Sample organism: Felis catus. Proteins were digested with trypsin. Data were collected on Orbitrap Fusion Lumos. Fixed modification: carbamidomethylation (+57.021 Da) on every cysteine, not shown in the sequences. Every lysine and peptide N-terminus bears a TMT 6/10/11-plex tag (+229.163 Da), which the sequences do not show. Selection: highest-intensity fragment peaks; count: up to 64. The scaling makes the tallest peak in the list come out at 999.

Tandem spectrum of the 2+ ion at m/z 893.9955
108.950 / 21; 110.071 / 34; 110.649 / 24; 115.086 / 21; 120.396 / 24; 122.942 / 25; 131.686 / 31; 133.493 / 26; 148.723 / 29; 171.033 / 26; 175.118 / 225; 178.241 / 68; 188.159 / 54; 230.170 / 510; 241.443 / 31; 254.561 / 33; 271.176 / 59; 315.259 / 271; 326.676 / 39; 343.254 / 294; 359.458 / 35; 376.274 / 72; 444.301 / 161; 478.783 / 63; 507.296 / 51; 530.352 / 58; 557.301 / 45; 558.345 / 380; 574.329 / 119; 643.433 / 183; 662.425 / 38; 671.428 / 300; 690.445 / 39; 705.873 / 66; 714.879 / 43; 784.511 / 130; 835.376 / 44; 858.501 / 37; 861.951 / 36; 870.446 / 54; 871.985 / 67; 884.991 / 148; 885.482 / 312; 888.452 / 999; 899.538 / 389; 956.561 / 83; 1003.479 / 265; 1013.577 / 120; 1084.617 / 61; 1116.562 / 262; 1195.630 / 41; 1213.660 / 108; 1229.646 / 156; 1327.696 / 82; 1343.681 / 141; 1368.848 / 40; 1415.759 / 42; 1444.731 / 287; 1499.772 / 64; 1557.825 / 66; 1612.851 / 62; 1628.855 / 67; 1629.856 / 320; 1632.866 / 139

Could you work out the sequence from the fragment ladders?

Precursor: m/z 893.9955; charge: 2+; neutral mass: 1785.976 Da.

y ions, from the C-terminus, starting at water plus a proton (19.018):
y1 175.118: +156.100 = R
y? 574.329: +399.211 = an unresolved gap
y? 888.452: +314.123 = a gap, perhaps Q + W
y? 1003.479: +115.027 = D
y? 1116.562: +113.083 = L/I
y? 1229.646: +113.084 = L/I
y? 1343.681: +114.035 = N
y? 1444.731: +101.050 = T
Delta (MH+ - last y): 342.25 = L/I with the terminal +229.16

Here is the b series, read from the N-terminus and starting from a proton (1.007):
b1 343.254: +342.247 = L/I with the terminal +229.16
b2 444.301: +101.047 = T
b3 558.345: +114.044 = N
b4 671.428: +113.083 = L/I
b5 784.511: +113.083 = L/I
b6 899.538: +115.027 = D
b7 956.561: +57.023 = G
b8 1013.577: +57.016 = G
b9 1084.617: +71.040 = A
b10 1213.660: +129.043 = E
b11 1327.696: +114.036 = N

The complement of y 175.118 lies 285.18 from b 1327.696: an unresolved gap

Partial sequence: LTNLLDGGAEN<285.18>R. L is written for L/I.

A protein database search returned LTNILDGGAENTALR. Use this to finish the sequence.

285.18 Da is TAL, whose residues add up to 285.169.
Whole peptide: calculated 1785.979 Da, measured 1785.976.

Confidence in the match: confident, 99%
Interpreted peaks:
888.452,y9
230.170,intact tag
899.538,b6
558.345,b3
885.482,prec-NH3 2+
671.428,b4
343.254,b1
1444.731,y14
315.259,a1
1003.479,y10
1116.562,y11
175.118,y1
643.433,a4
444.301,b2
1229.646,y12
884.991,prec-H2O 2+
1343.681,y13
784.511,b5
1013.577,b8
574.329,y5
1213.660,b10
956.561,b7
1327.696,b11
1084.617,b9
271.176,y2-NH3
530.352,a3
870.446,y9-H2O
557.301,y5-NH3